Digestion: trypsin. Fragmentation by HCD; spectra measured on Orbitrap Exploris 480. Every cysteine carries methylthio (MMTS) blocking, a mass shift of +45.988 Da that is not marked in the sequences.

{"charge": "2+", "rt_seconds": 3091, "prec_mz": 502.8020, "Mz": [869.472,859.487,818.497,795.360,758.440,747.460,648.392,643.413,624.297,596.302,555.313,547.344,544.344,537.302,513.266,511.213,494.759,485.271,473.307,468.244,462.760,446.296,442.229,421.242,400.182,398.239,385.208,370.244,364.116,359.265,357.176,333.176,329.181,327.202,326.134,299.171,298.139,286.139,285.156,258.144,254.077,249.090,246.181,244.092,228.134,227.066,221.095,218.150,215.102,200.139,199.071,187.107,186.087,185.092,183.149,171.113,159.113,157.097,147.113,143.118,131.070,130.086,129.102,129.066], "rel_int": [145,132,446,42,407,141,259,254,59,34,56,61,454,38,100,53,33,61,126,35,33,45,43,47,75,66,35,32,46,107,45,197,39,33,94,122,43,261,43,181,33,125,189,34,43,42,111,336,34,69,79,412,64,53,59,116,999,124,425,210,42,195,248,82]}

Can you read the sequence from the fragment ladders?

Charge 2+ and m/z 502.8020 put the neutral mass of the precursor at 1003.589 Da.

Stepping through the y ions from the C-terminus, beginning from water plus a proton (19.018):
y1 147.113: +128.095 = K
y2 246.181: +99.068 = V
y3 359.265: +113.084 = L/I
y4 446.296: +87.031 = S
y5 547.344: +101.048 = T
y6 648.392: +101.048 = T
y7 747.460: +99.068 = V
y8 818.497: +71.037 = A
The whole peptide (MH+) lies 186.10 above the last y ion, matching a gap consistent with S + V

b ions: N-terminus first, starting mass one proton (1.007):
b2 187.107: +186.100 = a gap consistent with S + V
b3 258.144: +71.037 = A

Reading, N- to C-terminus: (186.100 Da)AVTTSLVK (unresolved stretches are given as masses). Any L could be I.

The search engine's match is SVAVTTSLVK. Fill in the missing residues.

SV weighs 186.100, for the gap of 186.100.
Total: 1003.591 Da calculated, 1003.589 Da from the precursor.

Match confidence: 99%
Ions assigned: [(129.102, "y(1)-H2O"), (130.086, "y(1)-NH3"), (143.118, "internal VA-CO"), (147.113, "y(1)"), (159.113, "a(2)"), (171.113, "internal VA"), (187.107, "b(2)"), (246.181, "y(2)"), (258.144, "b(3)"), (359.265, "y(3)"), (446.296, "y(4)"), (547.344, "y(5)"), (648.392, "y(6)"), (747.460, "y(7)"), (818.497, "y(8)")]